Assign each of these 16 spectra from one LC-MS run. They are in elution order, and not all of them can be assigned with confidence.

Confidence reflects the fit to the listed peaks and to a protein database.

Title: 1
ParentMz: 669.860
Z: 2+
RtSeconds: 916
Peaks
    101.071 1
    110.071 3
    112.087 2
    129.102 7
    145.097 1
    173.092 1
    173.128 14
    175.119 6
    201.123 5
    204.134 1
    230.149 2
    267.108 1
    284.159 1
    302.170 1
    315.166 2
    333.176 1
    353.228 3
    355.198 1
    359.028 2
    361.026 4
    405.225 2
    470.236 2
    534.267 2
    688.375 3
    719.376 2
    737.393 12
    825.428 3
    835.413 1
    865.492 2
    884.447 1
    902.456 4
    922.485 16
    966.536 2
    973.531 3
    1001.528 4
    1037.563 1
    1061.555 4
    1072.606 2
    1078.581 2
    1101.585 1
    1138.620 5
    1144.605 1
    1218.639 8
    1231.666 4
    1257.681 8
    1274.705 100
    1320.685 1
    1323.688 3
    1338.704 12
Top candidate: IM(ox)RPHGNSGVVR
Reliability: 90%
Lower-ranked matches: none
PTMs: oxidation on M2
Bond coverage: 5 of 11
Protein's organism: Schistosoma mansoni
Fragment annotation: 110.07 imm. H, 112.09 imm. R-NH3, 175.12 y1, 353.23 b3-CH4SO, 688.38 y7, 825.43 y8, 902.46 b9-CH4SO, 922.49 y9, 1001.53 b10-CH4SO, 1061.56 y10-NH3, 1078.58 y10, 1338.70 precursor
Probably co-isolated: TVTATKPGLHEGK [z=2] - 201.12 b2, 204.13 y2, 302.17 b3, 333.18 y3, 470.24 y4, 737.39 y7, 865.49 y8, 966.54 y9, 1138.62 y11

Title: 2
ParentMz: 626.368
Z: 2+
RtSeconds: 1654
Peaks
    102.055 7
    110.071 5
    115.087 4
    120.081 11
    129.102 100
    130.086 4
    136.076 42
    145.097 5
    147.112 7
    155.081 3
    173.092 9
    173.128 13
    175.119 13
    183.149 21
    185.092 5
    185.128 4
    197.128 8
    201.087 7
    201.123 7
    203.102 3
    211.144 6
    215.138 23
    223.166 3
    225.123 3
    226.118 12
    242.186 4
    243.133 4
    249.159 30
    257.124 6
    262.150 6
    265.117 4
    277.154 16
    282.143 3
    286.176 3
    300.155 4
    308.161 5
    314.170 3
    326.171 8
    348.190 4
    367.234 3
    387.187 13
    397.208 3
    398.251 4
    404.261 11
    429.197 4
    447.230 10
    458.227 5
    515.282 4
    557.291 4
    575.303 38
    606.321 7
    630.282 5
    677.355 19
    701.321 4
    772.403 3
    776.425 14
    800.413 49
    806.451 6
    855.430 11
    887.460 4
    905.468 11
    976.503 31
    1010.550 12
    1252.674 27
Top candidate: LKPIPQPTTEK
Reliability: 90%
Lower-ranked matches: none
PTMs: none
Bond coverage: 4 of 10
Protein's organism: Schistosoma mansoni
Fragment annotation: 102.06 imm. E, 129.10 y1-H2O, 130.09 y1-NH3, 147.11 y1, 242.19 b2, 557.29 y5-H2O, 575.30 y5, 800.41 y7, 1010.55 y9
Probably co-isolated: AGLRPPVDGSQR [z=2] - 175.12 y1, 398.25 b4, 447.23 y4, 806.45 b8, 855.43 y8

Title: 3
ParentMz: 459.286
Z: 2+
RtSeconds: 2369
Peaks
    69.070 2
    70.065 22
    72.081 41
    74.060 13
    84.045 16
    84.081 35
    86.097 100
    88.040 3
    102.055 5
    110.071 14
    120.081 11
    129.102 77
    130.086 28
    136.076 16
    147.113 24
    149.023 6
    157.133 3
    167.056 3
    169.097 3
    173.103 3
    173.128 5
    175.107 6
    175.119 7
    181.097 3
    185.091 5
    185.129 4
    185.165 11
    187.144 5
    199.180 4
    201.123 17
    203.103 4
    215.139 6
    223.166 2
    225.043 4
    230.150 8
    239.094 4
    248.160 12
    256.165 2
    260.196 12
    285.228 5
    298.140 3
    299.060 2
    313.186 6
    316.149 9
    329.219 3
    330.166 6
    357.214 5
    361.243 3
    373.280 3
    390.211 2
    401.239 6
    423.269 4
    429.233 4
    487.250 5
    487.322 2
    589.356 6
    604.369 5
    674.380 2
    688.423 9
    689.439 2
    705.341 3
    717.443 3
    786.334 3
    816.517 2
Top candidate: TKVTDILK
Reliability: 99%
Lower-ranked matches: none
PTMs: none
Bond coverage: 6 of 7
Protein's organism: Schistosoma mansoni
Fragment annotation: 72.08 imm. V, 74.06 a1, 84.08 imm. K-NH3, 86.10 imm. L/I, 88.04 imm. D, 129.10 y1-H2O, 130.09 y1-NH3, 147.11 y1, 230.15 b2, 260.20 y2, 298.14 VTD-H2O internal, 316.15 VTD internal, 329.22 b3, 330.17 TDI internal, 373.28 y3, 429.23 VTDI internal, 589.36 y5, 688.42 y6, 816.52 y7

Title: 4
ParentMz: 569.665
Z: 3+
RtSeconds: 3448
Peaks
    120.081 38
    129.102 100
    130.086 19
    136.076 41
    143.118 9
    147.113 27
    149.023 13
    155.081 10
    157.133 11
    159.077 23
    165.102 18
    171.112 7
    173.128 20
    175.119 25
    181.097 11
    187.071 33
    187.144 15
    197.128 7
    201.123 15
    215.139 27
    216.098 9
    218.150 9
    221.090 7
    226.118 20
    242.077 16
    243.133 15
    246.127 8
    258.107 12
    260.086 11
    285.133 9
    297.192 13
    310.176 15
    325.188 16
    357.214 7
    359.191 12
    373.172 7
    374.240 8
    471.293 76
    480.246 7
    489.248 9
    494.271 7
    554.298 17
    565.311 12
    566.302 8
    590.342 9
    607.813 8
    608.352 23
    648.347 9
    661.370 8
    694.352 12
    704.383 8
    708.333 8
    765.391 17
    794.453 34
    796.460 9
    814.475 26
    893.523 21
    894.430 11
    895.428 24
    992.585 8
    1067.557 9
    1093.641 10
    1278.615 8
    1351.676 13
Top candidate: LKDSGITVVSVHPGAVK
Reliability: 98%
Lower-ranked matches: none
PTMs: none
Bond coverage: 9 of 16
Fragment annotation: 129.10 y1-H2O, 130.09 y1-NH3, 147.11 y1, 226.12 PGA internal, 242.08 DSG-H2O internal, 260.09 DSG internal, 325.19 PGAV internal, 357.21 b3, 359.19 SGIT internal, 373.17 DSGI internal, 374.24 y4, 471.29 y5, 608.35 y6, 794.45 y8, 796.46 b8-H2O, 814.48 b8, 893.52 y9, 992.59 y10, 1093.64 y11

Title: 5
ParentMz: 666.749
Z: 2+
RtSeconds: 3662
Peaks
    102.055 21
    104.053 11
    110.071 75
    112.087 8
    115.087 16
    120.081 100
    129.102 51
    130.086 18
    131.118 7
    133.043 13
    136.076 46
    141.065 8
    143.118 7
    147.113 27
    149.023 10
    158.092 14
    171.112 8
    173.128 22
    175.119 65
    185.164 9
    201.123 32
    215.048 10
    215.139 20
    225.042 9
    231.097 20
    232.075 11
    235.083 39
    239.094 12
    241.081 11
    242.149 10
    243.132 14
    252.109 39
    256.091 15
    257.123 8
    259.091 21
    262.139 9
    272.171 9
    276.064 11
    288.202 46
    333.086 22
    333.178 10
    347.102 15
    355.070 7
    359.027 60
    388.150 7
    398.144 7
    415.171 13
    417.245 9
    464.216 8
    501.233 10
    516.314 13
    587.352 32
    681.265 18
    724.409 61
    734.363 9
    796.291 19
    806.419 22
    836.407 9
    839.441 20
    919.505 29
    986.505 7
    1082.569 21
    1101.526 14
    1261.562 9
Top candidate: EEFMDGC(cam)MADK
Reliability: 99%
Lower-ranked matches: none
PTMs: carbamidomethylation on C7
Bond coverage: 7 of 10
Protein's organism: Schistosoma mansoni
Fragment annotation: 102.06 a1, 104.05 imm. M, 120.08 imm. F, 129.10 y1-H2O, 130.09 y1-NH3, 133.04 imm. C(cam), 147.11 y1, 231.10 a2, 241.08 b2-H2O, 259.09 b2, 262.14 y2, 333.09 DGC(cam) internal, 333.18 y3, 388.15 b3-H2O, 464.22 y4, 681.27 y6, 796.29 y7

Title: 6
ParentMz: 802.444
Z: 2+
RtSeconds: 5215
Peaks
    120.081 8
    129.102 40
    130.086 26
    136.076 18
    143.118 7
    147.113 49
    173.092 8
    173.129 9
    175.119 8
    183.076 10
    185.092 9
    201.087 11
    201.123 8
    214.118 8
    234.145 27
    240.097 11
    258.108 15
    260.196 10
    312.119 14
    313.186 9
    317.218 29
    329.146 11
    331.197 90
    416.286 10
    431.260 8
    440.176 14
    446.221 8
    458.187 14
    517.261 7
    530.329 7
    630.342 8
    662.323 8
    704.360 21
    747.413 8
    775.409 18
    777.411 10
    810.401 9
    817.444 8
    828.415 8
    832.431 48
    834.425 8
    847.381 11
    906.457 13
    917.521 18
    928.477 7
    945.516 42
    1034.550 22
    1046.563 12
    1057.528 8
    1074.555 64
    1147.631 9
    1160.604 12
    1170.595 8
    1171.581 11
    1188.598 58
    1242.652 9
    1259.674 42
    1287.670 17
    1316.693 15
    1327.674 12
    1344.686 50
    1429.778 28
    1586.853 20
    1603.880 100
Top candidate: RPYTSGLGLENVGIK
Reliability: 99%
Lower-ranked matches: none
PTMs: none
Bond coverage: 9 of 14
Protein's organism: Schistosoma mansoni
Fragment annotation: 129.10 y1-H2O, 130.09 y1-NH3, 136.08 imm. Y, 147.11 y1, 214.12 NV internal, 260.20 y2, 317.22 y3, 416.29 y4, 530.33 y5, 662.32 b6, 747.41 a7, 775.41 b7, 832.43 b8, 917.52 a9, 945.52 b9, 1046.56 a10, 1057.53 b10-NH3, 1074.56 b10, 1160.60 a11, 1170.60 b11-H2O, 1171.58 b11-NH3, 1188.60 b11, 1259.67 a12, 1287.67 b12, 1316.69 a13, 1327.67 b13-NH3, 1344.69 b13, 1429.78 y14-H2O, 1603.88 precursor

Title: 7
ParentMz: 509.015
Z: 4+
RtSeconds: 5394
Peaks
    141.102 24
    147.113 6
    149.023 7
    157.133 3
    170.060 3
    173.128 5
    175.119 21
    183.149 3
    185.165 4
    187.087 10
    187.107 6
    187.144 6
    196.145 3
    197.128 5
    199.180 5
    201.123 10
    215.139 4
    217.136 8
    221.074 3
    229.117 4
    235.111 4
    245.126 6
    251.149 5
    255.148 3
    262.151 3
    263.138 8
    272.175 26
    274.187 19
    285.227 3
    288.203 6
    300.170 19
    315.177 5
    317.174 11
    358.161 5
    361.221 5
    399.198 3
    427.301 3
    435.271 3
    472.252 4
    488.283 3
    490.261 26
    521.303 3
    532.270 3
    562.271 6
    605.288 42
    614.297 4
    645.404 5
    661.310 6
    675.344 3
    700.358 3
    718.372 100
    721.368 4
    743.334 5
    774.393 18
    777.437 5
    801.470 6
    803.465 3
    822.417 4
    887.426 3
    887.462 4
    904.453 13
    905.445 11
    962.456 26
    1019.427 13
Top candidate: HPFHGVTVTGLLPDHSYR
Reliability: 50%
Lower-ranked matches: YEVAVPLC(cam)KQALEDLER (confidence 10%)
The fragments do not clearly separate these candidates.
Fragment annotation, assuming the first: 175.12 y1, 562.27 y4, 675.34 b6, 887.43 y7

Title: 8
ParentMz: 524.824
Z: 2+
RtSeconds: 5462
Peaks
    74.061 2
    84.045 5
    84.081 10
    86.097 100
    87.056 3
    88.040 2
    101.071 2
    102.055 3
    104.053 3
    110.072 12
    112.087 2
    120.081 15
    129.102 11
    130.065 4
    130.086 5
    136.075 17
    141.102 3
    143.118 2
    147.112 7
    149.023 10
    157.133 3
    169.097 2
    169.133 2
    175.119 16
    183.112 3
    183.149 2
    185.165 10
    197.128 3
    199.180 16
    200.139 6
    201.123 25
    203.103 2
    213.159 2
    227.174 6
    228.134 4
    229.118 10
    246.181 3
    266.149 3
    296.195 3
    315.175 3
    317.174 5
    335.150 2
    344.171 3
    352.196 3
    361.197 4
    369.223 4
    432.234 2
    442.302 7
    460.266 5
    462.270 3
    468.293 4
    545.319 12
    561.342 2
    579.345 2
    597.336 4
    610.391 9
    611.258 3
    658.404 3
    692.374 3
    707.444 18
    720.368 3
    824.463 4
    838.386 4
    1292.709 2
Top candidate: DILPPAPVVK
Reliability: 99%
Lower-ranked matches: none
PTMs: none
Bond coverage: 6 of 9
Protein's organism: Schistosoma mansoni
Fragment annotation: 84.08 imm. K-NH3, 86.10 imm. L/I, 88.04 a1, 129.10 y1-H2O, 130.09 y1-NH3, 141.10 PA-CO internal, 147.11 y1, 169.10 PA internal, 169.13 PV-CO internal, 197.13 PV internal, 199.18 IL-CO internal, 201.12 a2, 227.17 IL internal, 229.12 b2, 246.18 y2, 266.15 PPA internal, 296.20 PVV internal, 442.30 y4, 462.27 PPAPV internal, 561.34 PPAPVV internal, 610.39 y6, 707.44 y7

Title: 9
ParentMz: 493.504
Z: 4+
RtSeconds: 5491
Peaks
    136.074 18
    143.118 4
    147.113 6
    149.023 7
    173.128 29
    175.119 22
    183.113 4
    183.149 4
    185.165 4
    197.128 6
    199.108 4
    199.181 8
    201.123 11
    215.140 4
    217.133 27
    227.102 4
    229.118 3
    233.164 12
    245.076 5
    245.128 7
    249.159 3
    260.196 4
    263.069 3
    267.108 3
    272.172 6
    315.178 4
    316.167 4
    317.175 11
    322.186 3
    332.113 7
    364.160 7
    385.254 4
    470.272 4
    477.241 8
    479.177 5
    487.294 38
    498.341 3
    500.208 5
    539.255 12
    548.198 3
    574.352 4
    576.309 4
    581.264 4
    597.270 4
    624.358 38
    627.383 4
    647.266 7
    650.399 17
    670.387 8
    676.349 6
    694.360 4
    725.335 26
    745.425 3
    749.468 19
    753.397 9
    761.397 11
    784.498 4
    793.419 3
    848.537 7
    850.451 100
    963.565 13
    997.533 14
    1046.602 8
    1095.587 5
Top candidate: FSDEVSVIPFPEHPSKR
Reliability: 90%
Lower-ranked matches: none
PTMs: none
Bond coverage: 6 of 16
Fragment annotation: 175.12 y1, 364.16 PEH internal, 470.27 y4-NH3, 479.18 b4, 487.29 y4, 624.36 y5, 647.27 b6-H2O, 753.40 y6, 850.45 y7

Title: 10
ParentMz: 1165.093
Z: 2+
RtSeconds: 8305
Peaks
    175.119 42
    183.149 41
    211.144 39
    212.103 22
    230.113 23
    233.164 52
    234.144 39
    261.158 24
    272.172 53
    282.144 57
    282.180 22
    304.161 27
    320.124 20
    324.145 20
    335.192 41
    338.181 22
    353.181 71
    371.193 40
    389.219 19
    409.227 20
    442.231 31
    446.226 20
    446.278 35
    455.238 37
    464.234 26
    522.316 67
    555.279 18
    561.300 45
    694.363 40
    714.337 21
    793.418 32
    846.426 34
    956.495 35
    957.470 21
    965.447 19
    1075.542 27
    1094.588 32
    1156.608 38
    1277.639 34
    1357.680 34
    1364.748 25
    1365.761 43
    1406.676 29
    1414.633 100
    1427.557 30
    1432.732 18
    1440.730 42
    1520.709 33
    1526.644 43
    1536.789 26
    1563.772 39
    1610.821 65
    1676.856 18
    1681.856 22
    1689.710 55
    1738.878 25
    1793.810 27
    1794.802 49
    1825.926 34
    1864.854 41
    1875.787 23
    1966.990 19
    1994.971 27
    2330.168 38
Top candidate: FIQTYLTLLRDGDETVETSK
Reliability: 90%
Lower-ranked matches: none
PTMs: none
Bond coverage: 9 of 19
Protein's organism: Schistosoma mansoni
Fragment annotation: 233.16 a2, 234.14 y2, 261.16 b2, 335.19 y3, 389.22 b3, 446.23 y4-H2O, 464.23 y4, 965.45 y9, 1156.61 precursor-NH3++, 1364.75 b11, 1536.79 b13, 1563.77 y14, 1676.86 y15, 1966.99 a17, 1994.97 b17
Probably co-isolated: GVVPLAGTDNETTTQGLDDLASR [z=2] - 175.12 y1, 561.30 y5, 846.43 y8, 1406.68 y13, 1520.71 y14, 1793.81 y17

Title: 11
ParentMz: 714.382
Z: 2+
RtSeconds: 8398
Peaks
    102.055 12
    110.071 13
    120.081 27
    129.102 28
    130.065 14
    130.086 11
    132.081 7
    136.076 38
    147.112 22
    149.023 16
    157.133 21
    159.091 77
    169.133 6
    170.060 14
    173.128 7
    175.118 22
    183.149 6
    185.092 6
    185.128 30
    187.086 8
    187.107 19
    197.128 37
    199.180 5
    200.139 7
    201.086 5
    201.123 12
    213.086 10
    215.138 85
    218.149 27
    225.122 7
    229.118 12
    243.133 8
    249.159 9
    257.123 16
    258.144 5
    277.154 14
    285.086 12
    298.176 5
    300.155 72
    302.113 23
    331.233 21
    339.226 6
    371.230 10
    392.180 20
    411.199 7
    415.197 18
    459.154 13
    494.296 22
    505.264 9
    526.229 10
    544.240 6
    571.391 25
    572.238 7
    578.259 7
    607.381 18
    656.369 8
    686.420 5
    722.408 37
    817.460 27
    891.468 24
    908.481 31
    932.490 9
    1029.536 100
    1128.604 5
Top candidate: LADVPDMDIVALR
Reliability: 99%
Lower-ranked matches: none
PTMs: none
Bond coverage: 8 of 12
Fragment annotation: 157.13 a2, 175.12 y1, 185.13 b2, 300.16 b3, 459.15 PDMD internal, 571.39 y5, 572.24 PDMDI internal, 686.42 y6, 817.46 y7, 932.49 y8, 1029.54 y9, 1128.60 y10

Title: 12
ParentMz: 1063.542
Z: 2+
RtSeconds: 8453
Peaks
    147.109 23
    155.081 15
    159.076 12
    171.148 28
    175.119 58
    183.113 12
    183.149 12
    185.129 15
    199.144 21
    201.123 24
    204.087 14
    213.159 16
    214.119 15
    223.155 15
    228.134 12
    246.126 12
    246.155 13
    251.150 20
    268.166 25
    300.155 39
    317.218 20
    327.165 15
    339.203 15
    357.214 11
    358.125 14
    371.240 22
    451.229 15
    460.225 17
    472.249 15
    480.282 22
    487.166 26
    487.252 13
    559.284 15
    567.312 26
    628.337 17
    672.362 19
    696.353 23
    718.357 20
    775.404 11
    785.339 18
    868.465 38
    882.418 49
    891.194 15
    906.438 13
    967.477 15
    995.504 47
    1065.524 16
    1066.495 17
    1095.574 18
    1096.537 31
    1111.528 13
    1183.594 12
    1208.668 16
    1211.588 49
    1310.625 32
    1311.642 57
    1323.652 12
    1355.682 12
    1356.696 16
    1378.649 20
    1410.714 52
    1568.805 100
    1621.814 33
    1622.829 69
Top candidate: VVSASC(cam)IVVTDIGEESYGLK
Reliability: 99%
Lower-ranked matches: none
PTMs: carbamidomethylation on C6
Bond coverage: 9 of 19
Protein's organism: Schistosoma mansoni
Fragment annotation: 171.15 a2, 199.14 b2, 268.17 b3-H2O, 300.16 IGE internal, 317.22 y3, 339.20 b4-H2O, 357.21 b4, 460.23 SC(cam)IV internal, 480.28 y4, 567.31 y5, 696.35 y6, 882.42 y8, 995.50 y9, 1211.59 y11

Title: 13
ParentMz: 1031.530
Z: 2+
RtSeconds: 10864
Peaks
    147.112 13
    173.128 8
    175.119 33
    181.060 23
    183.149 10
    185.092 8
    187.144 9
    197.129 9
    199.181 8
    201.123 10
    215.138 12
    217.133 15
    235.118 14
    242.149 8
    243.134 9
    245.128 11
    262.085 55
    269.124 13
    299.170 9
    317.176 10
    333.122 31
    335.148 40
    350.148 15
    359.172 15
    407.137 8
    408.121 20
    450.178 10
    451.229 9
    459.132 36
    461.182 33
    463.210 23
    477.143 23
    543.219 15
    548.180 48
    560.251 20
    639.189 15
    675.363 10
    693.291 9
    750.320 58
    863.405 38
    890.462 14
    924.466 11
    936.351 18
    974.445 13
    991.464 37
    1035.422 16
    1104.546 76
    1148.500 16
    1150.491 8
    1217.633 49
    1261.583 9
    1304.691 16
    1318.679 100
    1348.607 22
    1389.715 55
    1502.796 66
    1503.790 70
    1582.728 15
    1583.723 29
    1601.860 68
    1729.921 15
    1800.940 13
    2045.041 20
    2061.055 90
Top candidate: NM(ox)AQVLATLLQLGTEC(cam)QR
Reliability: 90%
Lower-ranked matches: none
PTMs: oxidation on M2 and carbamidomethylation on C16
Bond coverage: 14 of 17
Protein's organism: Schistosoma mansoni
Fragment annotation: 175.12 y1, 187.14 TL-CO internal, 197.13 TL-H2O internal, 215.14 TL internal, 242.15 LQ internal, 262.09 b2, 269.12 b3-CH4SO, 299.17 AQV internal, 333.12 b3, 461.18 b4, 463.21 y3, 543.22 b5-NH3, 560.25 b5, 693.29 y5, 750.32 y6, 863.41 y7, 974.45 y8-NH3, 991.46 y8, 1104.55 y9, 1217.63 y10, 1318.68 y11, 1389.72 y12, 1502.80 y13, 1503.79 y13 iso1, 1601.86 y14, 1729.92 y15
Probably co-isolated: C(cam)YTC(cam)AFC(cam)SVPFNPHSLLVNEQDDC(cam)R [z=3] - 335.15 y2, 450.18 y3, 936.35 y7, 1035.42 y8, 1148.50 y9, 1261.58 y10, 1348.61 y11, 1582.73 y13

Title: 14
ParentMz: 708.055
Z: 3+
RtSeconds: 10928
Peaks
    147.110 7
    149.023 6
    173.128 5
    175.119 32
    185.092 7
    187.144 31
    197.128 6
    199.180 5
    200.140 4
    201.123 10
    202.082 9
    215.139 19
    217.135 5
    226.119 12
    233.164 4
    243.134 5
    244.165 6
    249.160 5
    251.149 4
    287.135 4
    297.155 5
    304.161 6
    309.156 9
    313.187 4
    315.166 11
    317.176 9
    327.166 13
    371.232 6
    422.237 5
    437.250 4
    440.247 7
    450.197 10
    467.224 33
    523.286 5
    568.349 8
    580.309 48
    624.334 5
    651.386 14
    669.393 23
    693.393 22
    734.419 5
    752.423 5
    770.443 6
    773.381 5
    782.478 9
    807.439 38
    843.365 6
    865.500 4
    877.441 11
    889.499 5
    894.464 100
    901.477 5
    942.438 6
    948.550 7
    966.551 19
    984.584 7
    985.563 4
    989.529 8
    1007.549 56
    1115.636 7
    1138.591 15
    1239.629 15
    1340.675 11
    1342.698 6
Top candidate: TIKPQTITTMLSNLLYER
Reliability: 99%
Lower-ranked matches: none
PTMs: none
Bond coverage: 14 of 17
Protein's organism: Schistosoma mansoni
Fragment annotation: 173.13 LS-CO internal, 175.12 y1, 187.14 a2, 197.13 b2-H2O, 201.12 LS internal, 202.08 SN internal, 215.14 b2, 226.12 PQ internal, 287.14 y2-NH3, 297.16 LSN-H2O internal, 304.16 y2, 309.16 PQT-H2O internal, 315.17 LSN internal, 327.17 PQT internal, 440.25 PQTI internal, 450.20 y3-NH3, 467.22 y3, 568.35 b5, 580.31 y4, 651.39 b6-H2O, 669.39 b6, 693.39 y5, 782.48 b7, 807.44 y6, 877.44 y7-NH3, 894.46 y7, 966.55 b9-H2O, 989.53 y8-H2O, 1007.55 y8, 1138.59 y9, 1239.63 y10, 1340.68 y11

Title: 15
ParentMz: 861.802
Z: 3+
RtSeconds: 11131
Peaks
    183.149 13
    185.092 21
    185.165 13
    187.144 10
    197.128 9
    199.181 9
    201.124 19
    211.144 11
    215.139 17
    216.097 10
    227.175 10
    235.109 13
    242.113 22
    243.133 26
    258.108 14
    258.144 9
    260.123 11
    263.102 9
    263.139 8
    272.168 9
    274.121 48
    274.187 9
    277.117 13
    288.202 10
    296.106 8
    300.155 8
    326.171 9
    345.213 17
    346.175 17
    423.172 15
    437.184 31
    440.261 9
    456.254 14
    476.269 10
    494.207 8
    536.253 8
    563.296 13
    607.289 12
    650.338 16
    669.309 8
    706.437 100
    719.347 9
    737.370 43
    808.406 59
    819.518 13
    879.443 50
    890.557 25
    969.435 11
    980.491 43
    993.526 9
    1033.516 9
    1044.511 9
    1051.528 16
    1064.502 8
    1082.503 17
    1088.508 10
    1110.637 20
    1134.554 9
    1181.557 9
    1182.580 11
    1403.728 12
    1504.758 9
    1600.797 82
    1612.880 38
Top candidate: LEILSLSQVPPEFHEVGILSGYR
Reliability: 60%
Lower-ranked matches: none
Fragment annotation: 215.14 a2, 243.13 b2, 993.53 y9, 1600.80 y14

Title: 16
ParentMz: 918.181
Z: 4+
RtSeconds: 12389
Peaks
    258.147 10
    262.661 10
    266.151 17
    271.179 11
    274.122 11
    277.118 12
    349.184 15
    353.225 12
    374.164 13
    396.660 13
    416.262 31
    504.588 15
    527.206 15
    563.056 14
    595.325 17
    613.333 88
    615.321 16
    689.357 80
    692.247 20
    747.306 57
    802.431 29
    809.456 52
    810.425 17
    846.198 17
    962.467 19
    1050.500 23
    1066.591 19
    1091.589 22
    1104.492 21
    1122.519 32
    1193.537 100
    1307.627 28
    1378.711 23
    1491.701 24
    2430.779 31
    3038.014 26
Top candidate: FPPATVPVFEADDGTC(cam)LFDVNAIAC(cam)C(cam)LGTDQLR
Reliability: 90%
Lower-ranked matches: none
PTMs: carbamidomethylation on C16, carbamidomethylation on C25 and carbamidomethylation on C26
Bond coverage: 9 of 32
Protein's organism: Schistosoma mansoni
Fragment annotation: 266.15 y4++, 271.18 y2-NH3, 274.12 C(cam)L internal, 277.12 FE internal, 416.26 y3, 595.33 b6-H2O, 613.33 b6, 689.36 y6, 802.43 y7, 809.46 b8, 962.47 y8, 1104.49 y9-H2O, 1193.54 y10, 1491.70 y13

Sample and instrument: In terms of species, the sample is from Schistosoma mansoni. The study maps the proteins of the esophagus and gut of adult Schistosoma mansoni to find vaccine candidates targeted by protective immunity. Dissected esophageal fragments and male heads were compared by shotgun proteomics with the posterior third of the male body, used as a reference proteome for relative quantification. Experimental condition: material: male posterior third (back end); time: adult, 45 days after mouse infection; sex: male. Protein digestion was performed with trypsin.